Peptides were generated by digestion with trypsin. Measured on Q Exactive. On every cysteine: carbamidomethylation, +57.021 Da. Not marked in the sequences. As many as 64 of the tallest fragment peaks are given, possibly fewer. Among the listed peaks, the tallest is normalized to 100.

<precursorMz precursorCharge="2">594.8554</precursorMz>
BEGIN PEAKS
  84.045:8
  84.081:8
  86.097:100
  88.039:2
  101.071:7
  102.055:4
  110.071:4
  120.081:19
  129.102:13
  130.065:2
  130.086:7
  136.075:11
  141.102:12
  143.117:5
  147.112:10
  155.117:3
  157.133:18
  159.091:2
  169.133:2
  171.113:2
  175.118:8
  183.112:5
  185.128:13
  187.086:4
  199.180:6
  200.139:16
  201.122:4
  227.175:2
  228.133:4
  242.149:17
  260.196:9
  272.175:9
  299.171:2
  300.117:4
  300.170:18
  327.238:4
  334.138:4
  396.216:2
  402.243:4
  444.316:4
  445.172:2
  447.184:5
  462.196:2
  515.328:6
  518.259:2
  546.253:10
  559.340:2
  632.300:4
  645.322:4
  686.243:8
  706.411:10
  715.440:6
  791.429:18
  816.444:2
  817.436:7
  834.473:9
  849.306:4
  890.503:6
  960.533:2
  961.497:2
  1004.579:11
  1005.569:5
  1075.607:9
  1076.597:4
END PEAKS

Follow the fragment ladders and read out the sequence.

Given a precursor m/z of 594.8554 and a charge of 2+, the neutral mass equals 1187.696 Da.

From the C-terminus, the y series, with water plus one proton (19.018) as its origin:
y1 147.112: +128.094 = K
y2 260.196: +113.084 = L/I
y4 444.316: +184.120 = maybe A + L/I; order not shown
y5 559.340: +115.024 = D
y6 706.411: +147.071 = F
y7 834.473: +128.062 = Q
y9 1004.579: +170.106 = maybe A + V, or G + L/I; order not shown
y10 1075.607: +71.028 = A
Delta mass, final y ion to intact peptide (MH+): 113.10 = L/I

The b series is read from the N-terminus and starts from a proton (1.007):
b2 185.128: +184.121 = maybe A + L/I; order not shown
b3 242.149: +57.021 = G

Across the two ladders, b 242.149 to the complement of y 834.473: 113.09 = L/I

Reading, N- to C-terminus: LAGLQFD<gap 184.120>LK (unresolved stretches are given as masses). Each L may be isoleucine.

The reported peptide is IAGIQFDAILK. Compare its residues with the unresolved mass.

184.120 Da is AI, whose residues add up to 184.121.
Its calculated mass is 1187.691 Da, and the precursor gives 1187.696.

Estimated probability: 99%
Marked peaks:
* 147.11 = y1
* 260.20 = y2
* 444.32 = y4
* 559.34 = y5
* 706.41 = y6
* 834.47 = y7
* 1004.58 = y9
* 1075.61 = y10
* 185.13 = b2
* 242.15 = b3
* 129.10 = y1-18
* 130.09 = y1-17
* 817.44 = y7-17
* 157.13 = a2
* 143.12 = internal GI-28
* 171.11 = internal GI
* 199.18 = internal IL-28
* 227.18 = internal IL
* 299.17 = internal GIQ
* 334.14 = internal FDA
* 462.20 = internal QFDA
* 84.05 = imm. Q-17
* 84.08 = imm. K-17
* 86.10 = imm. L/I
* 88.04 = imm. D
* 101.07 = imm. Q
* 120.08 = imm. F